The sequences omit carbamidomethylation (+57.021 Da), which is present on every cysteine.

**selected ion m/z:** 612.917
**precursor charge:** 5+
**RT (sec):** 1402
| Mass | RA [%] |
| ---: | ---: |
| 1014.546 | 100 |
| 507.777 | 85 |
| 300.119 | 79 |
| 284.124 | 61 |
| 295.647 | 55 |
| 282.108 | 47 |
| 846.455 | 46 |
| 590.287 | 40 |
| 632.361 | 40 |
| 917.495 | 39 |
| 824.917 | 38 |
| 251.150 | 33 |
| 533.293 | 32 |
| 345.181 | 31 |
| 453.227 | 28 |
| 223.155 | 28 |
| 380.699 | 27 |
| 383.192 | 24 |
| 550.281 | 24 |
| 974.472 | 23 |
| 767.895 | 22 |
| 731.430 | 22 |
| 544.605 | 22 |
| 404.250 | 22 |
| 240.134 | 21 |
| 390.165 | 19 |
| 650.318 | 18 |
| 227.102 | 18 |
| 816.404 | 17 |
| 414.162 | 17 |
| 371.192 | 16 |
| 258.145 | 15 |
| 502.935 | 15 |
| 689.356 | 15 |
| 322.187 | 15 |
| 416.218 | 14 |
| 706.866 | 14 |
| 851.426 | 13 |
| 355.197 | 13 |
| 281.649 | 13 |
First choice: HIAMHVAASKPEYVNPSDVPADVVEKEK
Match confidence: secure
Runners-up: none found
Modified residues: none; Elemental formula: C135H214N36O43S; Matched intensity: 90%; Cleavages seen: 17 of 27; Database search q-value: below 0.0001; Protein: Elongation factor Ts (tsf, B6EK56); Location: 167-194; Protein's organism: Aliivibrio salmonicida
Peak assignments: y9 = 1014.546; y9++ = 507.777; int. PSD = 300.119; int. PAD = 284.124; b5++ = 295.647; int. PSD-H2O = 282.108; y7 = 846.455; b5 = 590.287; y5 = 632.361; y8 = 917.495; b15++ = 824.917; b2 = 251.150; y4 = 533.293; b6++ = 345.181; b4 = 453.227; a2 = 223.155; b7++ = 380.699; int. DVPA = 383.192; b15+++ = 550.281; b18++ = 974.472; b14++ = 767.895; y6 = 731.430; y3 = 404.250; int. PEY = 390.165; int. PE = 227.102; b15-NH3++ = 816.404; int. NPSD = 414.162; y2-H2O = 258.145; b6 = 689.356; b3 = 322.187; b8++ = 416.218; y13++ = 706.866; int. KPE = 355.197

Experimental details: The sample analysed here came from Aliivibrio salmonicida LFI1238. The protease here was trypsin. The instrument was Q Exactive, and the fragmentation method was HCD.